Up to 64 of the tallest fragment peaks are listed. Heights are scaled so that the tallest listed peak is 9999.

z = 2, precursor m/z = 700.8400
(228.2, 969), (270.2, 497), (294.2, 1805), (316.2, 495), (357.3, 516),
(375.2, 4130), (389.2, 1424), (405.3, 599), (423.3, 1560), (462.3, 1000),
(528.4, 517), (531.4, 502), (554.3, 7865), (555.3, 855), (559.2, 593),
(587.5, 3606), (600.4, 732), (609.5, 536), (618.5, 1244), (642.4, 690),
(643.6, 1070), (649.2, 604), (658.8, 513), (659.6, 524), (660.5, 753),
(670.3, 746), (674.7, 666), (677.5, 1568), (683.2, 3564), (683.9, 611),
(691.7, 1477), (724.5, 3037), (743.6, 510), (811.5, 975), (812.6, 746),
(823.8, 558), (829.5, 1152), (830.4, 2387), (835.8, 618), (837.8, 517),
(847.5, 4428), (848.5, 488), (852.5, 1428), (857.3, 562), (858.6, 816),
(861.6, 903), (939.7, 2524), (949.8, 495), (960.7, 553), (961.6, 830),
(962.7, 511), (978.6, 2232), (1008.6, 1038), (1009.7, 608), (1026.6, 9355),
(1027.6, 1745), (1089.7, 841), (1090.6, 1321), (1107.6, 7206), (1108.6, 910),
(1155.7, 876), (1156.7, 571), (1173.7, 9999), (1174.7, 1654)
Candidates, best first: {"NLFSSQGIMEKF": "99%"}
Mods: none | Monoisotopic mass: 1399.6806 Da | Mass error: -10.8 ppm | Bond coverage: 9 of 11 | Source protein: Small ribosomal subunit protein bS16 (rpsP, P21474) | Residues: 72-83 | Organism: Bacillus subtilis | Observed mass: 1399.665 Da | Stretches of unproven order: N1-L2, G7-I8
Identified fragments: 228.2 = b(2), 294.2 = y(2), 357.3 = b(3)-H2O, 375.2 = b(3), 405.3 = y(3)-H2O, 423.3 = y(3), 462.3 = b(4), 531.4 = b(5)-H2O, 554.3 = y(4), 555.3 = y(4) iso1, 587.5 = y(10)(2+), 618.5 = b(11)(2+), 677.5 = b(6), 724.5 = y(6), 829.5 = b(8)-H2O, 830.4 = b(8)-NH3, 847.5 = b(8), 848.5 = b(8) iso1, 852.5 = y(7), 939.7 = y(8), 960.7 = b(9)-H2O, 961.6 = b(9)-NH3, 962.7 = b(9)-NH3 iso1, 978.6 = b(9), 1008.6 = y(9)-H2O, 1009.7 = y(9)-H2O iso1, 1026.6 = y(9), 1027.6 = y(9) iso1, 1090.6 = b(10)-NH3, 1107.6 = b(10), 1108.6 = b(10) iso1, 1155.7 = y(10)-H2O, 1173.7 = y(10), 1174.7 = y(10) iso1

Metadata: The sample analysed here came from Bacillus subtilis subsp. subtilis str. 168. Sample conditions: strain: 168 trp+; material: cells (intracellular proteins); extract: Arg-C digest; method: LTQ Orbitrap Elite, CID. Ions fragmented via CID. Fragment masses are of low resolution, good to about 0.5 m/z.